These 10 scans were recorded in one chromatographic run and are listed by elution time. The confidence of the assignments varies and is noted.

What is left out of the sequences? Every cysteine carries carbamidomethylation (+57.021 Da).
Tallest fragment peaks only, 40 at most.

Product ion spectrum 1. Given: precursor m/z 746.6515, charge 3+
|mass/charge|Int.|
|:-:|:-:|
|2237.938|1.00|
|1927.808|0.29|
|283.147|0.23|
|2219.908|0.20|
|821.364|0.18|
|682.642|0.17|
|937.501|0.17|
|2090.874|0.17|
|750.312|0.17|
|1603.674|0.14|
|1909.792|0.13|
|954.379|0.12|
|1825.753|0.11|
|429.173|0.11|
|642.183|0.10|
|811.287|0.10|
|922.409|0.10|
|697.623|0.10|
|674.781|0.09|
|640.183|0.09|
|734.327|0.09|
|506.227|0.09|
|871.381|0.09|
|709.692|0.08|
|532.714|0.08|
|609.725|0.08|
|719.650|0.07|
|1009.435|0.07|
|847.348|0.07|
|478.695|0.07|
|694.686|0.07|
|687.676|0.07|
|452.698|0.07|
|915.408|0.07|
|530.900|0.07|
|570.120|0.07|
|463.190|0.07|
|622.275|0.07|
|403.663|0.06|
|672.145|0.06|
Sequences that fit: {"FYTSHNGM(+15.99)QFSTSDKDNDK": "strong"}
Marked peaks:
| m/z | ion |
|---|---|
| 283.147 | a2 |
| 452.698 | y8-H2O++ |
| 532.714 | b9-H2O++ |
| 697.623 | y18+++ |
| 734.327 | y6 |
| 750.312 | b6 |
| 821.364 | y7 |
| 922.409 | y8 |
| 954.379 | b8 |
| 1009.435 | y9 |
| 1909.792 | y17-H2O |
| 1927.808 | y17 |
| 2090.874 | y18 |
| 2237.938 | parent |

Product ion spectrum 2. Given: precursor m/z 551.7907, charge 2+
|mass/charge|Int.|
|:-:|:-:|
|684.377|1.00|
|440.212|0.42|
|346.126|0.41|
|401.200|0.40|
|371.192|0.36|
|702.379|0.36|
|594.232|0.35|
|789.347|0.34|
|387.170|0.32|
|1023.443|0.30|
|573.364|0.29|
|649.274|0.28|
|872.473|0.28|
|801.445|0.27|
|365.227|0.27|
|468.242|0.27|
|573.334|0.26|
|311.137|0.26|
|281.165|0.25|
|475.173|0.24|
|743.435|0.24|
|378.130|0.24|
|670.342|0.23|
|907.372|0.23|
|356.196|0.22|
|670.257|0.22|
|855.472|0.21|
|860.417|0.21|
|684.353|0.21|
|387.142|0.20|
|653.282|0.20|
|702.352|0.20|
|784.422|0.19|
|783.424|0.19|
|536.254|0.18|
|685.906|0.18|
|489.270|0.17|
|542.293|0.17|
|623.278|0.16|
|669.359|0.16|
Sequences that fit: {"ETAVEAQGLGK": "strong"}
Marked peaks:
| m/z | ion |
|---|---|
| 371.192 | internal AVEA |
| 401.200 | b4 |
| 573.334 | y6 |
| 684.377 | y7-H2O |
| 702.379 | y7 |
| 783.424 | y8-H2O |
| 784.422 | y8-NH3 |
| 801.445 | y8 |
| 855.472 | y9-NH3 |
| 872.473 | y9 |

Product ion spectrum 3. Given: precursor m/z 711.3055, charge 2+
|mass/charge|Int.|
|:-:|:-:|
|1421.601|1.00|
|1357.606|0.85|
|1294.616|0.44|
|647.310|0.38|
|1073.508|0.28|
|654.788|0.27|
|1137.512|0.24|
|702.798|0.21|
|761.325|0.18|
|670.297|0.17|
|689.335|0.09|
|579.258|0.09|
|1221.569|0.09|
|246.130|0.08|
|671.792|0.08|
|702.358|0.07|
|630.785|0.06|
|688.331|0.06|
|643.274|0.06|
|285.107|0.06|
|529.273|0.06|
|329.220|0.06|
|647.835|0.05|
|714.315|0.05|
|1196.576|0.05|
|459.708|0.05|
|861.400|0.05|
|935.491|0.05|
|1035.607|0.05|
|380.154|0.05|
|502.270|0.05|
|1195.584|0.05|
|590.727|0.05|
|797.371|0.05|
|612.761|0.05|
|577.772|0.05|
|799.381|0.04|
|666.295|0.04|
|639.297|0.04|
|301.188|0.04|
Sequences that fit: {"HM(+15.99)VNVDMMM(+15.99)GPK": "weak", "HM(+15.99)VNVDMM(+15.99)MGPK": "very weak", "HM(+15.99)VNVDM(+15.99)MMGPK": "very weak"}
Marked peaks (first sequence):
| m/z | ion |
|---|---|
| 285.107 | b2 |
| 301.188 | y3 |
| 579.258 | y5 |
| 702.798 | parent-NH3++ |
| 1073.508 | y10-CH4SO |
| 1137.512 | y10 |
| 1421.601 | parent |

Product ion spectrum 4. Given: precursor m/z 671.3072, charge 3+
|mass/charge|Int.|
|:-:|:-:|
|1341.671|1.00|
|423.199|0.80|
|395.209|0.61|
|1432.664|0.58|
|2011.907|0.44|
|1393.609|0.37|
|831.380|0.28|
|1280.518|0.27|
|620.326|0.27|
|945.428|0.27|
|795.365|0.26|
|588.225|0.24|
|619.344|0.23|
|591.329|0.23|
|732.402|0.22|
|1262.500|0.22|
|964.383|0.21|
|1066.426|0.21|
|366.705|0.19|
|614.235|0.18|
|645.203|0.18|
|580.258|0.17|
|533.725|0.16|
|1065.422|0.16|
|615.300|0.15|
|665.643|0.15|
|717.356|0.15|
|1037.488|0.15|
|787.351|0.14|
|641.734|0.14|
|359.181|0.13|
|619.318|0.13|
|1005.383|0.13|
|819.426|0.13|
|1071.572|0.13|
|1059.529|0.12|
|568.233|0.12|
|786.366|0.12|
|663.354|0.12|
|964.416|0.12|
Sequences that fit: {"HDGIPVLSQTSCHCICK": "strong"}
Marked peaks:
| m/z | ion |
|---|---|
| 366.705 | b7++ |
| 423.199 | b4 |
| 580.258 | y4 |
| 591.329 | a6 |
| 619.318 | b6 |
| 665.643 | parent-NH3+++ |
| 732.402 | b7 |
| 786.366 | y13-H2O++ |
| 795.365 | y13++ |
| 819.426 | b8 |
| 964.383 | y7 |
| 1065.422 | y8 |
| 1066.426 | y8 isotope |
| 1262.500 | y10-H2O |
| 1280.518 | y10 |
| 1393.609 | y11 |
| 1432.664 | b13 |
| 2011.907 | parent |

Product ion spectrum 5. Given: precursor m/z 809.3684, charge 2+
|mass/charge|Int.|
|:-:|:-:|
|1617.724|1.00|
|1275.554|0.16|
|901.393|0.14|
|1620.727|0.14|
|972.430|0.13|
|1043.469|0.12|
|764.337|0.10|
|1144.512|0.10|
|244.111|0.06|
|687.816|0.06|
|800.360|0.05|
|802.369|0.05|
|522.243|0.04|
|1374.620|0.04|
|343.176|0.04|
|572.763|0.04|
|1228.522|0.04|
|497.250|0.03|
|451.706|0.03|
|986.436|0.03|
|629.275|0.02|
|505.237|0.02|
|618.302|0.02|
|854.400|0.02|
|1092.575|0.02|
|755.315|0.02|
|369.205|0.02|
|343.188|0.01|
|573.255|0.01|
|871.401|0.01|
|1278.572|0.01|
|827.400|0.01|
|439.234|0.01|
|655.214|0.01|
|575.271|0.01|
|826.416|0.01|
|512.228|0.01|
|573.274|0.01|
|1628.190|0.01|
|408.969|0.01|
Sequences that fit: {"GWVMTAAHCVDSQR": "very strong"}
Marked peaks:
| m/z | ion |
|---|---|
| 244.111 | b2 |
| 343.176 | b3 |
| 505.237 | y4 |
| 522.243 | y9++ |
| 572.763 | y10++ |
| 575.271 | b5 |
| 629.275 | y11-H2O++ |
| 687.816 | y12++ |
| 764.337 | y6 |
| 800.360 | parent-H2O++ |
| 854.400 | b8 |
| 901.393 | y7 |
| 972.430 | y8 |
| 1043.469 | y9 |
| 1144.512 | y10 |
| 1228.522 | b11 |
| 1275.554 | y11 |
| 1374.620 | y12 |
| 1617.724 | parent |

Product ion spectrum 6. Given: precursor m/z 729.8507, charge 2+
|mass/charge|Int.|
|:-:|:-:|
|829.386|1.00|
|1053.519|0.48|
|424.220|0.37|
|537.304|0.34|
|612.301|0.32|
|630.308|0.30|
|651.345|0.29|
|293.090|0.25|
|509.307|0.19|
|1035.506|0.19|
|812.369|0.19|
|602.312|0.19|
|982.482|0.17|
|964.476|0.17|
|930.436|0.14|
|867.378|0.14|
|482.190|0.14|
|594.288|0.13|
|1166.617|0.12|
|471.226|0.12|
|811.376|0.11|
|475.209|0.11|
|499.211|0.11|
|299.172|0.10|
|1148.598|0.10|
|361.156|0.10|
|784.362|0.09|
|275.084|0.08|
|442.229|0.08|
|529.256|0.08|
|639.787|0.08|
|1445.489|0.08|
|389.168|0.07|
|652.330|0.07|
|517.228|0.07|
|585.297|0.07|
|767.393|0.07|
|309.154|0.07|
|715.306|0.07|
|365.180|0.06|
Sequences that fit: {"IQGTETPPGTAINC": "strong"}
Marked peaks:
| m/z | ion |
|---|---|
| 293.090 | y2 |
| 299.172 | b3 |
| 389.168 | internal GTET |
| 424.220 | internal PPGTA |
| 529.256 | b5 |
| 537.304 | internal PPGTAI |
| 602.312 | a6 |
| 612.301 | b6-H2O |
| 630.308 | b6 |
| 715.306 | y7-NH3 |
| 811.376 | y8-H2O |
| 812.369 | y8-NH3 |
| 829.386 | y8 |
| 930.436 | y9 |
| 964.476 | b10-H2O |
| 982.482 | b10 |
| 1035.506 | b11-H2O |
| 1053.519 | b11 |
| 1148.598 | b12-H2O |
| 1166.617 | b12 |

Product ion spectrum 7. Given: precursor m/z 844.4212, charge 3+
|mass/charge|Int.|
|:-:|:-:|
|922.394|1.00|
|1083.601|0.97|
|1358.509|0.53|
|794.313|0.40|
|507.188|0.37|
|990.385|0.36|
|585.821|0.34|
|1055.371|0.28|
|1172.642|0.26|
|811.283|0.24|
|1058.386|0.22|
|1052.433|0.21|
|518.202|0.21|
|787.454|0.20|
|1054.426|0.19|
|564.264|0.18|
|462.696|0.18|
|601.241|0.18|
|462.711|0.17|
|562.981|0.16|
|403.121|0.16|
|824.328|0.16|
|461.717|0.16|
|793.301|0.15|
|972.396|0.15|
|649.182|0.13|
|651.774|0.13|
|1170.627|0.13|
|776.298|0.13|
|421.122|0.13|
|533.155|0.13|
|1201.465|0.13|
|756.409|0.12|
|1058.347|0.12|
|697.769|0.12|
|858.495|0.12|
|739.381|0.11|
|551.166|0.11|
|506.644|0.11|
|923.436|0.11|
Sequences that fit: {"AVSQM(+15.99)VEQMNQVSPQATEVTLPK": "very weak", "AVSQMVEQM(+15.99)NQVSPQATEVTLPK": "very weak"}
Marked peaks (first sequence):
| m/z | ion |
|---|---|
| 585.821 | y11++ |
| 756.409 | y14++ |
| 787.454 | y7 |
| 858.495 | y8 |
| 1083.601 | y10 |
| 1170.627 | y11 |

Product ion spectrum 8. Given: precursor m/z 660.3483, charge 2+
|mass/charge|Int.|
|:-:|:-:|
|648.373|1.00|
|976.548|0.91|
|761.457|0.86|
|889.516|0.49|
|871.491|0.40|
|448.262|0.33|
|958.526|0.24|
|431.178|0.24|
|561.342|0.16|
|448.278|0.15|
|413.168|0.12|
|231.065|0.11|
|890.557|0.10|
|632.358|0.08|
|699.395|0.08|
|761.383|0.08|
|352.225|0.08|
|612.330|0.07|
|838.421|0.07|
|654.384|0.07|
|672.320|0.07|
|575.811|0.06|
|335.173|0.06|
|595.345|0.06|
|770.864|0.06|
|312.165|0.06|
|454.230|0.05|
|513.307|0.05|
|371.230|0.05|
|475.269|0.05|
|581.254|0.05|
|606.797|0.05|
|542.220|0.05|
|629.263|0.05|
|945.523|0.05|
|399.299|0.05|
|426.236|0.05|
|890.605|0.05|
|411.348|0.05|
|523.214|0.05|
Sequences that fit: {"DDLSQISLLGMK": "very strong"}
Marked peaks:
| m/z | ion |
|---|---|
| 335.173 | y3 |
| 371.230 | internal SLLG |
| 413.168 | b4-H2O |
| 431.178 | b4 |
| 448.262 | y4 |
| 561.342 | y5 |
| 648.373 | y6 |
| 672.320 | b6 |
| 761.457 | y7 |
| 889.516 | y8 |
| 976.548 | y9 |

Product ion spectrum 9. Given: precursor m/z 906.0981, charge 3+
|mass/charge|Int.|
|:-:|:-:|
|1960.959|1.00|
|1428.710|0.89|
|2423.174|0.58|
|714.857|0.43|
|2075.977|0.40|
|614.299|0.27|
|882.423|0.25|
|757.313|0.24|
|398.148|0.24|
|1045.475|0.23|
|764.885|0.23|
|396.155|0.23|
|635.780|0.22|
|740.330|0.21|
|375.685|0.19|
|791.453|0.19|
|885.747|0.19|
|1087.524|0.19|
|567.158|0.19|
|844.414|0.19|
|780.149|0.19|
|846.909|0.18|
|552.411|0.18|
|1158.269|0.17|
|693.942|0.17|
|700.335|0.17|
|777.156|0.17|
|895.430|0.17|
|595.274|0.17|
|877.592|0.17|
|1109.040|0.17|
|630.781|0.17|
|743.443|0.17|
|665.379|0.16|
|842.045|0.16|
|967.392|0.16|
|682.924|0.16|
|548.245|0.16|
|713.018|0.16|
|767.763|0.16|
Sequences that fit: {"M(+15.99)FTFVDPTSM(+15.99)VPLQENVYIHCR": "weak"}
Marked peaks:
| m/z | ion |
|---|---|
| 396.155 | b3 |
| 714.857 | y11++ |
| 757.313 | b6 |
| 1087.524 | y18++ |
| 1428.710 | y11 |

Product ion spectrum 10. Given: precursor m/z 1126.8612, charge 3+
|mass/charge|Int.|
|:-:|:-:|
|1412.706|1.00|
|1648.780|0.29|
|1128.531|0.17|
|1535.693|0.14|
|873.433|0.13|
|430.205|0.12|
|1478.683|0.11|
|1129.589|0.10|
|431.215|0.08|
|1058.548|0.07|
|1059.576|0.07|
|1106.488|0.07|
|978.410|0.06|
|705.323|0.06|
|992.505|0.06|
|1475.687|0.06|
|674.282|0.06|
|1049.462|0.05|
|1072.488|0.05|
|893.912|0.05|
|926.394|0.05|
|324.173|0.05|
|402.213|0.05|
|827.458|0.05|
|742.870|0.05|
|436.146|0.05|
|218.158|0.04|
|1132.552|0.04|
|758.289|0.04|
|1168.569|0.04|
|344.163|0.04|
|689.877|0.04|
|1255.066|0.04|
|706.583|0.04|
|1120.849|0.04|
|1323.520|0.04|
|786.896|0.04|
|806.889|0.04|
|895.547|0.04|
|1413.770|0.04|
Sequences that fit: {"CGLVPVM(+15.99)VEQYDAGLCSAPGEASSYYAVAVAK": "weak"}
Marked peaks:
| m/z | ion |
|---|---|
| 344.163 | internal PVM(+15.99) |
| 430.205 | b4 |
| 1058.548 | y10 |
| 1120.849 | parent-H2O+++ |
| 1129.589 | y11 |
| 1412.706 | y14 |
| 1478.683 | b13 |
| 1535.693 | b14 |
| 1648.780 | b15 |

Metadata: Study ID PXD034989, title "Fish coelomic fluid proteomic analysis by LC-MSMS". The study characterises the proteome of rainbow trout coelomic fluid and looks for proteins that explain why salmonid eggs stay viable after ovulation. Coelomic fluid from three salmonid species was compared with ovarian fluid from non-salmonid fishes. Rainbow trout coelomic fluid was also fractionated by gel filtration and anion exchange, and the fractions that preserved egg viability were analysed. Protein cleavage by trypsin. For these measurements the instrument was timsTOF Pro.